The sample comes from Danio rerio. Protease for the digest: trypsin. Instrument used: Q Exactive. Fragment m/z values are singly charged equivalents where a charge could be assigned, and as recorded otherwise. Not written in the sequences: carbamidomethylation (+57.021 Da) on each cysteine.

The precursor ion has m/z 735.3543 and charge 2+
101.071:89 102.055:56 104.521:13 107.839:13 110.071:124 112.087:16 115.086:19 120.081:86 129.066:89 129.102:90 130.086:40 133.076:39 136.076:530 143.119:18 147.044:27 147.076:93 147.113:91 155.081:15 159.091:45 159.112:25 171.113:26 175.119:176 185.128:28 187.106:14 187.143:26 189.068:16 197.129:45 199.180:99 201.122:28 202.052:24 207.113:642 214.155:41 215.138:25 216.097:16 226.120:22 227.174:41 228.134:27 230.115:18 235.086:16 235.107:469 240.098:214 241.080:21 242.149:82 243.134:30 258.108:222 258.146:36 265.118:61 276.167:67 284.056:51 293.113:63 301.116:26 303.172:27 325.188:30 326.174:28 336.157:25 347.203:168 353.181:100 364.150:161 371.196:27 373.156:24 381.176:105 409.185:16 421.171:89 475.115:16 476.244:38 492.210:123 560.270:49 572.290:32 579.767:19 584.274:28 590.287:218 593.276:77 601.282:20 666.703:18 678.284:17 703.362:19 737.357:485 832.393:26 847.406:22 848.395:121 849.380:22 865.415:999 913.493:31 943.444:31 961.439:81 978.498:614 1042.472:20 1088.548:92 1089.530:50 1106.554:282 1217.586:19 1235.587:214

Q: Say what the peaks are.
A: y1 (175.119); y2 (276.167); y3 (347.203); y4 (476.244); y5 (590.287); y6 (737.357); y7 (865.415); y8 (978.498); y9 (1106.554); y10 (1235.587); b2 (235.107); b3 (364.150); b4 (492.210); y7-H2O (847.406); y7-NH3 (848.395); y9-H2O (1088.548); y9-NH3 (1089.530); y10-H2O (1217.586); a2 (207.113); a3 (336.157); QI-CO internal (214.155); EQ-CO internal (230.115); EQ-H2O internal (240.098); QI internal (242.149); EQ internal (258.108); YE-CO internal (265.118); YE internal (293.113); YEQ internal (421.171); imm. Q (101.071); imm. E (102.055); imm. R-NH3 (112.087); imm. F (120.081); imm. Y (136.076)

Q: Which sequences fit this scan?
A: AYEQIQFNEATR
Confidence in the match: almost certain

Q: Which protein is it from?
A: 26S proteasome non-ATPase regulatory subunit 8 (psmd8, Q6IQH4), residues 195 to 206.

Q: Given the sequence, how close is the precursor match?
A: With a calculated m/z of 735.3546, the error comes to -0.4 ppm.

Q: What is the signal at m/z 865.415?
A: That's y7 at m/z 865.415, in other words the last 7 residues (QFNEATR), charge 1+.